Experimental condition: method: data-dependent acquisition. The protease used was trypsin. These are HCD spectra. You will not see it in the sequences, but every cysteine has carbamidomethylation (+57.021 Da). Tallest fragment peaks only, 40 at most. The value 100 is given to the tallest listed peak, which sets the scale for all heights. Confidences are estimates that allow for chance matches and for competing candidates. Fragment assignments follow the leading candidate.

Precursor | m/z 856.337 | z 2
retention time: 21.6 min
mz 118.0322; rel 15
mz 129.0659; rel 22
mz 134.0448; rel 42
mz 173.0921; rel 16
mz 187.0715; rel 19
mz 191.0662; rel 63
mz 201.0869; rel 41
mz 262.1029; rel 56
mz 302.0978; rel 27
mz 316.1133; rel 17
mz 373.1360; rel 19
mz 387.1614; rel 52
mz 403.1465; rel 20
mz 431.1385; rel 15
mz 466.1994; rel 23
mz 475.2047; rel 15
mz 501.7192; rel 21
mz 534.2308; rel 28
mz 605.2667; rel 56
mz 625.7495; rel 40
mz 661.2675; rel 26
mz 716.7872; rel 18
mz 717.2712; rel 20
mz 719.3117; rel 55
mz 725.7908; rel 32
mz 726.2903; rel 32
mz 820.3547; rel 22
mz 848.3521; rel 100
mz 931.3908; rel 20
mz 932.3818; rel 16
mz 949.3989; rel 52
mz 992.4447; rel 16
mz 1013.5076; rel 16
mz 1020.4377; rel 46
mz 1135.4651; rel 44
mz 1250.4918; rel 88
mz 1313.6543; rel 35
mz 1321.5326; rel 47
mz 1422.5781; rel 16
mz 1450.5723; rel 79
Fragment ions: {"134.0448": "y1", "191.0662": "y2", "262.1029": "y3", "387.1614": "b3", "534.2308": "b4", "605.2667": "b5", "719.3117": "b6", "848.3521": "b7", "949.3989": "b8", "475.2047": "b8^2", "1020.4377": "b9", "1135.4651": "b10", "1250.4918": "b11", "625.7495": "b11^2", "1321.5326": "b12", "661.2675": "b12^2", "1450.5723": "b13", "725.7908": "b13^2", "373.1360": "y4-H2O", "931.3908": "b8-H2O", "932.3818": "b8-NH3", "466.1994": "b8-H2O^2", "501.7192": "b9-H2O^2", "716.7872": "b13-H2O^2", "717.2712": "b13-NH3^2", "820.3547": "a7", "992.4447": "a9", "1422.5781": "a13", "129.0659": "int. AG", "173.0921": "int. TA", "187.0715": "int. AD", "201.0869": "int. AE", "302.0978": "int. ADD", "316.1133": "int. DAE", "403.1465": "int. TADD", "431.1385": "int. DDAE", "726.2903": "b13^2 M+1"}
Candidates:
- RDDFANETADDAEAGD - very high, 99%
Theoretical neutral mass: 1710.6605 Da | Share of listed intensity explained: 95% | Order taken from the database: R1-D3